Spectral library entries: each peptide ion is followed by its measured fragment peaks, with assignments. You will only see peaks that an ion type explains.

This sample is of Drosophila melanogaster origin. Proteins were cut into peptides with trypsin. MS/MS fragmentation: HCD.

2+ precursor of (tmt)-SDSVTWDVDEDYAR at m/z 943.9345
175.119,100 <y1>
409.220,86 <y3>
230.171,76 <whole tag>
432.230,67 <b2>
653.290,62 <y5>
136.076,39 <Imm-Y>
1021.489,38 <b7 isotope>
618.331,37 <b4>
867.387,37 <y7>
519.262,37 <b3>
1020.488,35 <b7>
719.378,26 <b5>
590.336,26 <a4>
317.203,25 <b1>
158.093,22 <y1-NH3>
289.208,20 <a1>
524.246,15 <y4>
112.087,14 <Imm-R-NH3>
701.366,14 <b5-H2O>
159.092,13 <Imm-W>
229.130,13 <y2-NH3>
360.105,12 <int. DED>
246.157,11 <y2>
Match probability: 99%

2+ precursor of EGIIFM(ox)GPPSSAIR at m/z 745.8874
784.432,100 <y8>
1014.538,78 <y10-CH4SO>
867.469,50 <y9-CH4SO>
187.072,46 <b2>
727.411,44 <y7>
300.156,32 <b3>
175.119,29 <y1>
630.358,22 <y6>
120.081,22 <Imm-F>
1127.622,18 <y11-CH4SO>
169.061,14 <b2-H2O>
710.384,12 <y7-NH3>
931.468,11 <y9>
272.161,10 <a3>
1078.536,10 <y10>
767.405,10 <y8-NH3>
233.165,9 <int. IF-CO>
364.209,9 <y7++>
282.145,8 <b3-H2O>
295.112,8 <int. FM(ox)>
261.160,7 <int. IF>
446.273,7 <y4>
155.082,6 <int. GP>
533.305,6 <y5>
766.422,6 <y8-H2O>
395.229,5 <b4-H2O>
359.241,5 <y3>
352.133,4 <int. FM(ox)G>
159.077,4 <a2>
Match probability: 99%

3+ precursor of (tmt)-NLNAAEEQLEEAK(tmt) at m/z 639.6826
642.379,100 <b4>
713.416,93 <b5>
842.459,84 <b6>
447.314,74 <y2>
376.277,73 <y1>
571.342,72 <b3>
705.400,68 <y4>
230.170,66 <whole tag>
576.357,56 <y3>
971.502,44 <b7>
818.486,26 <y5>
241.082,26 <int. EE-H2O>
344.214,25 <b1>
1099.561,24 <b8>
457.298,23 <b2>
240.098,21 <int. EQ-H2O>
259.093,19 <int. EE>
258.109,15 <int. EQ>
614.383,15 <a4>
687.390,15 <y4-H2O>
722.368,15 <y11-NH3++>
814.463,14 <a6>
685.421,13 <a5>
201.087,13 <int. AE>
558.347,9 <y3-H2O>
Match probability: 99%